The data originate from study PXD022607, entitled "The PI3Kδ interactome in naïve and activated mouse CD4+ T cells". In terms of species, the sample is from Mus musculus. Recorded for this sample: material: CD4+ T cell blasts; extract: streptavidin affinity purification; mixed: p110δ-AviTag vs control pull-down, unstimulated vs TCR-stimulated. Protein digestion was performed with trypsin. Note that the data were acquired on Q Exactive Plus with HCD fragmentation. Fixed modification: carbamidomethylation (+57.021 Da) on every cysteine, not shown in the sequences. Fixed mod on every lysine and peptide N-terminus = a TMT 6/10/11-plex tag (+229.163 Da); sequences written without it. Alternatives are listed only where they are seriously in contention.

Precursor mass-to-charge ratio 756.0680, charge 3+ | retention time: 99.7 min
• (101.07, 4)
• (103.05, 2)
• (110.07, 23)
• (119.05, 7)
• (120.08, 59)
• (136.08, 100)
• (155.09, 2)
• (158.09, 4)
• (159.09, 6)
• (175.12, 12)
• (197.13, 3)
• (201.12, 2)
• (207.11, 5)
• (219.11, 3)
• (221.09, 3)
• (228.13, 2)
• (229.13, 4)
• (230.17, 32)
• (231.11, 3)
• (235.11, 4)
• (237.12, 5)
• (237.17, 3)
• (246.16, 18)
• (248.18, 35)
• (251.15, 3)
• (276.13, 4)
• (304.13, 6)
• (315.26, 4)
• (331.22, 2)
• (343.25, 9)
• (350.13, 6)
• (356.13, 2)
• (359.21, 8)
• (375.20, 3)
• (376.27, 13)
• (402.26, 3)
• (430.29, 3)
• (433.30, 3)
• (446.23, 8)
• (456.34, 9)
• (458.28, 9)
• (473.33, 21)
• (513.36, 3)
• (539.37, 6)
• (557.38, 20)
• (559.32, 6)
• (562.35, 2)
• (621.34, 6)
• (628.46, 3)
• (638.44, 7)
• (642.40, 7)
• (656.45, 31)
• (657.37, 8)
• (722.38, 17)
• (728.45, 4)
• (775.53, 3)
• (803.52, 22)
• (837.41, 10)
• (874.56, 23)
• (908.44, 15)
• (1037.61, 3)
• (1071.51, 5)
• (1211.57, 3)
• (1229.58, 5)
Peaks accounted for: 120.08 -> imm(F) | 136.08 -> imm(Y) | 158.09 -> y1-NH3 | 175.12 -> y1 | 201.12 -> internal TV | 207.11 -> internal AY-CO | 219.11 -> internal FA | 221.09 -> internal YG | 229.13 -> y2-NH3 | 230.17 -> tag ion | 235.11 -> internal AY | 246.16 -> y2 | 315.26 -> a1 | 343.25 -> b1 | 350.13 -> internal YAD | 375.20 -> y3 | 446.23 -> y4 | 456.34 -> b2 | 539.37 -> b3-H2O | 557.38 -> b3 | 559.32 -> y5 | 628.46 -> a4 | 638.44 -> b4-H2O | 656.45 -> b4 | 722.38 -> y6 | 775.53 -> a5 | 803.52 -> b5 | 837.41 -> y7 | 874.56 -> b6 | 908.44 -> y8 | 1037.61 -> b7 | 1071.51 -> y9 | 1211.57 -> y11-H2O | 1229.58 -> y11
Peptide: LLTVFAYGTYADYLAEAR (0.99)
Mods: only the fixed ones | Formula: C104[13C]4H161N22[15N]O30 | Error: -2.8 ppm | Matched intensity: 69% | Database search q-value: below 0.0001 | Protein: COP9 signalosome complex subunit 7a (Cops7a, Q9CZ04) | Species: Mus musculus | Measured neutral mass: 2265.182 Da | Stretches of unproven order: G8-T9